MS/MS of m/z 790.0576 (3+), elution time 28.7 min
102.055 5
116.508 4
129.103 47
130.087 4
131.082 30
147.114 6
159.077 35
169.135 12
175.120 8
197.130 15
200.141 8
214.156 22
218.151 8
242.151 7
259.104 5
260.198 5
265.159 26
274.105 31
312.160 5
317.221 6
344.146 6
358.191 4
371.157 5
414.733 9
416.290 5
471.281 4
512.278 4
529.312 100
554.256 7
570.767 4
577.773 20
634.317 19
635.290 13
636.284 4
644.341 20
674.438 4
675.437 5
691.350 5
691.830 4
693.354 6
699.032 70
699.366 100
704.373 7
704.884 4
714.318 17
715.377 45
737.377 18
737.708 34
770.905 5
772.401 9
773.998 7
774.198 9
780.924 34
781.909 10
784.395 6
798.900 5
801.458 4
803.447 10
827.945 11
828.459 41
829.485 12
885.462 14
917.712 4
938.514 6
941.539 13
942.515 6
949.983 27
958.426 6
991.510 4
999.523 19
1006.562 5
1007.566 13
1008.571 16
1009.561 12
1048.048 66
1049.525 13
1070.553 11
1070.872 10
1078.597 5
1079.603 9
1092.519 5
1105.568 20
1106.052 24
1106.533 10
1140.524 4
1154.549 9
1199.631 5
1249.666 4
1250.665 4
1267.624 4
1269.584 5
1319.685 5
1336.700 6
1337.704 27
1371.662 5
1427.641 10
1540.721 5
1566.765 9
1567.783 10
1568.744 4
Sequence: SADPVEDDRLAEELLADPKER
Probability correct: 0.90
Mods: none; Formula: C99H162N28O39; Theoretical neutral mass: 2367.1554 Da; Precursor mass error: -1.9 ppm; Neutral mass: 2367.151 Da; Order taken from the database: S1-A2, D8-A11, P18-E20
Assignments:
  102.06 imm E
  131.08 a2
  159.08 b2
  169.14 internal-PV-CO
  175.12 y1
  197.13 internal-PV
  265.16 y4++
  274.11 b3
  312.16 internal-DPV
  344.15 internal-VED
  358.19 y6++
  371.16 b4
  414.73 y7++
  471.28 y8++
  512.28 y4-NH3
  529.31 y4
  644.34 y5
  699.03 y18+++
  699.37 y18+++ isotope
  714.32 b13++
  715.38 y6
  737.38 y19+++
  737.71 y19+++ isotope
  784.40 precursor-NH3+++
  827.95 y14++
  828.46 y7
  885.46 y15++
  941.54 y8
  949.98 y16++
  999.52 y17++
  1048.05 y18++
  1105.57 y19++
  1199.63 y10
  1427.64 b13
  1540.72 b14

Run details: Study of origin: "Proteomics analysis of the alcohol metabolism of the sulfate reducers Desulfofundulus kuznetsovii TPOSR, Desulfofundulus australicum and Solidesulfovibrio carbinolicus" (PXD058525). Sample conditions: material: cells; genotype: wild type; treatment: electron donor: ethanol; dose: 20 mM; medium: sulfate basal medium with cobalt and vitamin B12; time: mid-exponential phase. Protease for the digest: trypsin. Instrument = Orbitrap Exploris 480; fragmentation = HCD.